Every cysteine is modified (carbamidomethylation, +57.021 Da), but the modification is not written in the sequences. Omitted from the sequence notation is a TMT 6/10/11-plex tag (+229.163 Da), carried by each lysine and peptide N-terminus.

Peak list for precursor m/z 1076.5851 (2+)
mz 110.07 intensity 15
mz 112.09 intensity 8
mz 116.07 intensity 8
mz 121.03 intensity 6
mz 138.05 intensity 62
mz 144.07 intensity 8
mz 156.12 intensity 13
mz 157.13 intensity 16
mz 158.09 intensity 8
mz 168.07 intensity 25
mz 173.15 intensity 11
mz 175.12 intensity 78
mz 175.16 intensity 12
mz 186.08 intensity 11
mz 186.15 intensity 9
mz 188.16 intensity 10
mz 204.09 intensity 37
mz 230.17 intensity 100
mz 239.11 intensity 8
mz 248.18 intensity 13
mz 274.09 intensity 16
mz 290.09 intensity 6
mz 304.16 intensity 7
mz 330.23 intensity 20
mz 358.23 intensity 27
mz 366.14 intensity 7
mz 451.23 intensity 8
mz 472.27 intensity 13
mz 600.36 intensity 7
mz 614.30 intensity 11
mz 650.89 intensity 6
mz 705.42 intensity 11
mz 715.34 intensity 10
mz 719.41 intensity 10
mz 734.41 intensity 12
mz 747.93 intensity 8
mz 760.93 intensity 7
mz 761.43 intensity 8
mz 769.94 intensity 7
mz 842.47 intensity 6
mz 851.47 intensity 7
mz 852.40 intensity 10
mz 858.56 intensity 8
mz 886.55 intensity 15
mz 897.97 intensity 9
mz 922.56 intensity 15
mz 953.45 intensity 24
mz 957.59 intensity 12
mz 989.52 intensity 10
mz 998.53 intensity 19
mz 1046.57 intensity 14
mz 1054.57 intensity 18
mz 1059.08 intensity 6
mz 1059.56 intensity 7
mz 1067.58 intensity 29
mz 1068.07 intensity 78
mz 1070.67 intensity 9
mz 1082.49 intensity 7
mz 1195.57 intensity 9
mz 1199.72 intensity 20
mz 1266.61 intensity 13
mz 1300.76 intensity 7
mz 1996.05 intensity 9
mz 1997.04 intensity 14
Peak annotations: 175.12 -> y1 +R, 304.16 -> y2 +E, 451.23 -> y3 +F, 614.30 -> y4 +Y, 715.34 -> y5 +T, 852.40 -> y6 +H, 953.45 -> y7 +T, 1082.49 -> y8 +E, 1195.57 -> y9 +L, 1266.61 -> y10 +A, 897.97 -> y13^2 +NGK, 358.23 -> b1 +Q, 472.27 -> b2 +N, 886.55 -> b4 +GK, 957.59 -> b5 +A, 1070.67 -> b6 +L, 1199.72 -> b7 +E, 600.36 -> b7^2, 1300.76 -> b8 +T, 650.89 -> b8^2, 719.41 -> b9^2 +H, 769.94 -> b10^2 +T, 851.47 -> b11^2 +Y, 989.52 -> b13^2 +FE, 158.09 -> y1-17, 760.93 -> b10-18^2, 842.47 -> b11-18^2, 330.23 -> a1, 858.56 -> a4, 1067.58 -> prec-18^2, 1068.07 -> prec-17^2, 239.11 -> internal TH, 110.07 -> H immonium, 112.09 -> R-17 immonium, 230.17 -> tag ion, 761.43 -> b10-18^2 13C
Sequence: QNGKALETHTYFER, 0.99
Modifications: only the fixed ones
Calculated monoisotopic mass: 2151.1478 Da
Mass error: +3.6 ppm
Bonds covered: 12 of 13
Observed mass: 2151.156 Da
Order not shown by the fragments: G3-K4

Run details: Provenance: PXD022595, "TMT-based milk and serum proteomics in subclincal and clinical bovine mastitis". The origin of the sample is Bos taurus. Recorded for this sample: material: serum. Proteins were cut into peptides with trypsin. Instrument of acquisition: Q Exactive.